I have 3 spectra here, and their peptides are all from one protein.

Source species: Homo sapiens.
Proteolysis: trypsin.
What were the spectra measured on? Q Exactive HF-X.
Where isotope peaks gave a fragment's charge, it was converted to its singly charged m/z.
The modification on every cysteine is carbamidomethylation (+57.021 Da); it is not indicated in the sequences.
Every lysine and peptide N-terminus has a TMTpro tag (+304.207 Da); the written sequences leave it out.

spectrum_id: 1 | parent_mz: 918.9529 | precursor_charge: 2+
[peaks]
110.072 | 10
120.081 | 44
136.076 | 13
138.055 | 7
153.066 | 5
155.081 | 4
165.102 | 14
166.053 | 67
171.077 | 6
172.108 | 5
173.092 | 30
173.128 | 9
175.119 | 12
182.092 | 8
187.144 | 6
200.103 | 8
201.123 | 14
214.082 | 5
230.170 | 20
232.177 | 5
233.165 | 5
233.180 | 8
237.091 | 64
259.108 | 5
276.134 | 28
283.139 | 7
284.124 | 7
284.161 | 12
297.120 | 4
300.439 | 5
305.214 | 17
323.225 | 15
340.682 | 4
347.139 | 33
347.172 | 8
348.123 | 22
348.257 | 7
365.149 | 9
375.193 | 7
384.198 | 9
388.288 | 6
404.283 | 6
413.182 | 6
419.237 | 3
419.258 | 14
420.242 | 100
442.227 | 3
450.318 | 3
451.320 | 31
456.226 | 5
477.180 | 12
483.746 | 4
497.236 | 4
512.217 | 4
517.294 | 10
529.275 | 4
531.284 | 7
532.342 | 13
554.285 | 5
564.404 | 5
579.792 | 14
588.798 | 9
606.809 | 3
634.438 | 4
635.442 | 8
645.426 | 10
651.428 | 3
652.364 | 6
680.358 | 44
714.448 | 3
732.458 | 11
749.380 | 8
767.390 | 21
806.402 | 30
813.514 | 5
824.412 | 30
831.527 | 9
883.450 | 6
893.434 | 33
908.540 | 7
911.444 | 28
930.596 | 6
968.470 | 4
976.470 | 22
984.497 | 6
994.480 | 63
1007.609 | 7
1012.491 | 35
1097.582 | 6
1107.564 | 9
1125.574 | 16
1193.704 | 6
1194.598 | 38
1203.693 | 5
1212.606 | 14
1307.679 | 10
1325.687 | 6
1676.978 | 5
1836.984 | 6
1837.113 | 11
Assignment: DPYSGSTISLFQAM[+15.9949], 99%
Peak assignments:
m/z 120.081: immonium F
m/z 136.076: immonium Y
m/z 166.053: y1
m/z 172.108: internal QA-CO
m/z 173.092: y2-CH4SO
m/z 173.128: internal IS-CO
m/z 200.103: internal QA
m/z 201.123: internal IS
m/z 237.091: y2
m/z 276.134: internal FQ
m/z 305.214: tag ion
m/z 347.139: y3-H2O
m/z 347.172: internal FQA
m/z 348.123: y3-NH3
m/z 365.149: y3
m/z 420.242: b1
m/z 512.217: y4
m/z 517.294: b2
m/z 652.364: a3
m/z 680.358: b3
m/z 749.380: b4-H2O
m/z 767.390: b4
m/z 806.402: b5-H2O
m/z 824.412: b5
m/z 883.450: a6
m/z 893.434: b6-H2O
m/z 911.444: b6
m/z 984.497: a7
m/z 994.480: b7-H2O
m/z 1012.491: b7
m/z 1097.582: a8
m/z 1107.564: b8-H2O
m/z 1125.574: b8
m/z 1194.598: b9-H2O
m/z 1212.606: b9
m/z 1307.679: b10-H2O
m/z 1325.687: b10

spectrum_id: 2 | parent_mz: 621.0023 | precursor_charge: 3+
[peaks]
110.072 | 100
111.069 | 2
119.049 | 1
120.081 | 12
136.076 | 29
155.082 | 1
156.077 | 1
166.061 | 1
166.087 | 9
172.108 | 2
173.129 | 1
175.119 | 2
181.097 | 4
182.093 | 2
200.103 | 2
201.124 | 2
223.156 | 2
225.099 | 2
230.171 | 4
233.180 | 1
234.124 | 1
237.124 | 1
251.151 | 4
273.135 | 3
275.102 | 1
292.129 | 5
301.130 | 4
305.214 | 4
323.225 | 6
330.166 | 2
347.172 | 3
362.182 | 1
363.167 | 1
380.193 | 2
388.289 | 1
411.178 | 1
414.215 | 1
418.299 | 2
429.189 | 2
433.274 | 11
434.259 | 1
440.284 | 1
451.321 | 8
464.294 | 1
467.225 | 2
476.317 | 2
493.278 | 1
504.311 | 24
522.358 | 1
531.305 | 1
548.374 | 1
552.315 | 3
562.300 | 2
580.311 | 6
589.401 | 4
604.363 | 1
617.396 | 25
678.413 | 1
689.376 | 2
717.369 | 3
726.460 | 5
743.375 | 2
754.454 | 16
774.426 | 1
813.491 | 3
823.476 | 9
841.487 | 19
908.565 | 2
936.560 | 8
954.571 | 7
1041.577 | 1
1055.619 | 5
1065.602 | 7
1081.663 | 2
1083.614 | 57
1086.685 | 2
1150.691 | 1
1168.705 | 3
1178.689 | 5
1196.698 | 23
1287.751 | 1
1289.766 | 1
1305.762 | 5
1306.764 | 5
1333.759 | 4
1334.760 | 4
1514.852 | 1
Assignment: QALHSLELHYQAF, 99%
Peak assignments:
m/z 110.072: immonium H
m/z 120.081: immonium F
m/z 136.076: immonium Y
m/z 166.087: y1
m/z 172.108: internal QA-CO
m/z 173.129: internal SL-CO
m/z 200.103: internal QA
m/z 201.124: internal SL
m/z 223.156: internal LH-CO
m/z 225.099: internal HS
m/z 237.124: y2
m/z 251.151: internal LH
m/z 273.135: internal HY-CO
m/z 292.129: internal YQ
m/z 301.130: internal HY
m/z 305.214: tag ion
m/z 330.166: internal SLE
m/z 347.172: y3-H2O
m/z 362.182: internal ELH-H2O
m/z 363.167: internal YQA
m/z 380.193: internal ELH
m/z 414.215: internal LHY
m/z 429.189: internal HYQ
m/z 433.274: b1
m/z 467.225: internal HSLE
m/z 476.317: a2
m/z 493.278: internal LELH
m/z 504.311: b2
m/z 589.401: a3
m/z 617.396: b3
m/z 726.460: a4
m/z 754.454: b4
m/z 813.491: a5
m/z 823.476: b5-H2O
m/z 841.487: b5
m/z 936.560: b6-H2O
m/z 954.571: b6
m/z 1055.619: a7
m/z 1065.602: b7-H2O
m/z 1083.614: b7
m/z 1168.705: a8
m/z 1178.689: b8-H2O
m/z 1196.698: b8
m/z 1305.762: a9
m/z 1306.764: a9 13C
m/z 1333.759: b9
m/z 1334.760: b9 13C

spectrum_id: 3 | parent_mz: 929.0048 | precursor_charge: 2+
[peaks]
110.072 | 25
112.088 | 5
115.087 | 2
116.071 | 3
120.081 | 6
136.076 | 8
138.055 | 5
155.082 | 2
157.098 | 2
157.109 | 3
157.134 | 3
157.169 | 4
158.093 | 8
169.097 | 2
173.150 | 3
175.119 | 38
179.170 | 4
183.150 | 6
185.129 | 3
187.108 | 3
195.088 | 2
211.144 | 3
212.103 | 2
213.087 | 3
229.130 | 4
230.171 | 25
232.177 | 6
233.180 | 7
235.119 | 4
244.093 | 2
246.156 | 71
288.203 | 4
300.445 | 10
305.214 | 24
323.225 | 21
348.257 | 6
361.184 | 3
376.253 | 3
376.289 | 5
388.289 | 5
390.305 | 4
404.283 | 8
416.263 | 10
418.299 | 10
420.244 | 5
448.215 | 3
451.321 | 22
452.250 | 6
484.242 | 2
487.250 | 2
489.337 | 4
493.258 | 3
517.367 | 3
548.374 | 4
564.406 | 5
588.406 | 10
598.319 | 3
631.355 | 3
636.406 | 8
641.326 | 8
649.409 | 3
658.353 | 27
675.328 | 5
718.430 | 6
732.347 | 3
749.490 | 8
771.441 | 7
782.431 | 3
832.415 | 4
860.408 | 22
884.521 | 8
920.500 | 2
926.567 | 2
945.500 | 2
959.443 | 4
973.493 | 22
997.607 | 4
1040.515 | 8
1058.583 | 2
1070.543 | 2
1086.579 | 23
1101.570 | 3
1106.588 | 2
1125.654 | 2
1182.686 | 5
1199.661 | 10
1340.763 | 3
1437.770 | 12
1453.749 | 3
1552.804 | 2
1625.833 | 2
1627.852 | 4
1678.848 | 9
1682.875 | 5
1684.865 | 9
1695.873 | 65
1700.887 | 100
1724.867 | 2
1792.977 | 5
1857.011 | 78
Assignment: DD[-18.0106]GTGQLLLPLSDAR, 85%; or DDGT[-18.0106]GQLLLPLSDAR, 5%
Peak assignments (top candidate):
m/z 112.088: immonium R-NH3
m/z 157.109: y1-H2O
m/z 158.093: y1-NH3
m/z 175.119: y1
m/z 229.130: y2-NH3
m/z 246.156: y2
m/z 305.214: tag ion
m/z 361.184: y3
m/z 420.244: b1
m/z 448.215: y4
m/z 484.242: internal PLSDA
m/z 641.326: y6-NH3
m/z 658.353: y6
m/z 675.328: b4
m/z 732.347: b5
m/z 771.441: y7
m/z 832.415: a6
m/z 860.408: b6
m/z 884.521: y8
m/z 920.500: precursor-NH3^2
m/z 945.500: a7
m/z 973.493: b7
m/z 997.607: y9
m/z 1058.583: a8
m/z 1086.579: b8
m/z 1125.654: y10
m/z 1182.686: y11
m/z 1199.661: b9
m/z 1340.763: y13
m/z 1437.770: y14
m/z 1857.011: precursor

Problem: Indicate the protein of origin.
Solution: Plectin (PLEC, Q15149).